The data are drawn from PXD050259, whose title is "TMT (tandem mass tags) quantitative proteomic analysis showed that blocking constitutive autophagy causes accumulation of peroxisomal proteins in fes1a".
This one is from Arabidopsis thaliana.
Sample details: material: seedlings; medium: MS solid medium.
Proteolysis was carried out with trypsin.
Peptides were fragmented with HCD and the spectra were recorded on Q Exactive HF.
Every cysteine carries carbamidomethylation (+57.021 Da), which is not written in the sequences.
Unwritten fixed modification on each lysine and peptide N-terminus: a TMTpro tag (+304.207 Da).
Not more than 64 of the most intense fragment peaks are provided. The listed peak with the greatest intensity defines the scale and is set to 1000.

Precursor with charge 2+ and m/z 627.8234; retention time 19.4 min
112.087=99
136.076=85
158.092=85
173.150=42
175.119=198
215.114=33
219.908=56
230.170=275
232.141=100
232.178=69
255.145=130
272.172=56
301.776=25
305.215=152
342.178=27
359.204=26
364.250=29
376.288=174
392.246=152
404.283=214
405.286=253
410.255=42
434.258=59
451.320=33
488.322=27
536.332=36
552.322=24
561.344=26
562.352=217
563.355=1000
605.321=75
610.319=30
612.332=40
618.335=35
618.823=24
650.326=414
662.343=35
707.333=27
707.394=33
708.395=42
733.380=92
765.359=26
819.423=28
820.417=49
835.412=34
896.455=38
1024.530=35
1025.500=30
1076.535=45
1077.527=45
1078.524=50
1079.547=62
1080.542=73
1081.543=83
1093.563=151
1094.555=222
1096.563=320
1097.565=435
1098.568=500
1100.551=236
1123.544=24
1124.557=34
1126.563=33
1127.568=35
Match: GQDGAYSPR [99%]
Matched intensity: 21%
Bonds covered: 7 of 8
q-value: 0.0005
Observed mass: 1253.632 Da
Marked peaks: R-NH3 immonium = 112.087 | Y immonium = 136.076 | y1-NH3 = 158.092 | y1 = 175.119 | y2-NH3 = 255.145 | y2 = 272.172 | intact tag = 305.215 | y3-NH3 = 342.178 | y3 = 359.204 | b3 = 605.321 | p-H2O 2+ = 618.823 | y6 = 650.326 | b4 = 662.343 | b5 = 733.380 | y7 = 765.359